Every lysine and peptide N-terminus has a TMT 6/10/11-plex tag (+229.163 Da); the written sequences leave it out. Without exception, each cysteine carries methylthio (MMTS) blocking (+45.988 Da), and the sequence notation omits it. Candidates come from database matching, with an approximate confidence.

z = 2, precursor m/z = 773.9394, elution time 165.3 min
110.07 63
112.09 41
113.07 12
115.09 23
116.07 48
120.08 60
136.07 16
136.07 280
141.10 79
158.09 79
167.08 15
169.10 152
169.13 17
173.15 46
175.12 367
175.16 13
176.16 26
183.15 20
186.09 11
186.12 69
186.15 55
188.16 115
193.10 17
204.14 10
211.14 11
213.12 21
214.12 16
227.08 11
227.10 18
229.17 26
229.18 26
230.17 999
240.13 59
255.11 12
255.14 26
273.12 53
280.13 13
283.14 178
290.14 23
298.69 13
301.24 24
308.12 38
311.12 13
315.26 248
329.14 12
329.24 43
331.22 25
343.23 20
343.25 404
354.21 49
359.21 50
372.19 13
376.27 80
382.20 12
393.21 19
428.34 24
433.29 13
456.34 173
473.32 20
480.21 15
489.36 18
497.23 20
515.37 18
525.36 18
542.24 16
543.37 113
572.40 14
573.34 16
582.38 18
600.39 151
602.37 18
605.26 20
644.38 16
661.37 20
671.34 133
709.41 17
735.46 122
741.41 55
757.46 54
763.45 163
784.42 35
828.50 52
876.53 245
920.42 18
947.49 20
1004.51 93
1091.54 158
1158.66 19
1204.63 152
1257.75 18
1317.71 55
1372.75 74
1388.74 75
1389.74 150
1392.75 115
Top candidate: LLSGYLPANVDR
Confidence: high, 99%
PTMs: only the fixed ones
Molecular formula: C67[13C]4H116N17[15N]O20
Explained intensity: 73%
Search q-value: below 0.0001
Peak labels:
y1 175.12
y2 290.14
y6 671.34
y7 784.42
y8 947.49
y9 1004.51
y10 1091.54
y11 1204.63
b1 343.25
b2 456.34
b3 543.37
b4 600.39
b5 763.45
b6 876.53
b9 1158.66
b10 1257.75
b11 1372.75
y1-NH3 158.09
y2-NH3 273.12
y3-NH3 372.19
b3-H2O 525.36
b4-H2O 582.38
a1 315.26
a2 428.34
a3 515.37
a4 572.40
a5 735.46
int. PA-CO 141.10
int. PA 169.10
int. LP-CO 183.15
int. AN 186.09
int. NV-CO 186.12
int. LP 211.14
int. NV 214.12
int. PAN 283.14
int. SGY 308.12
int. NVD 329.14
int. PANV 382.20
int. PANVD 497.23
Imm-R-NH3 112.09
Imm-Y 136.07
tag ion 230.17

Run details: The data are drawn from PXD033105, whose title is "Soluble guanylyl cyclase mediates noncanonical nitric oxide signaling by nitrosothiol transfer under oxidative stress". Species in the dataset: Mus musculus and Rattus norvegicus. The digest was prepared with trypsin. Acquisition instrument: Q Exactive HF.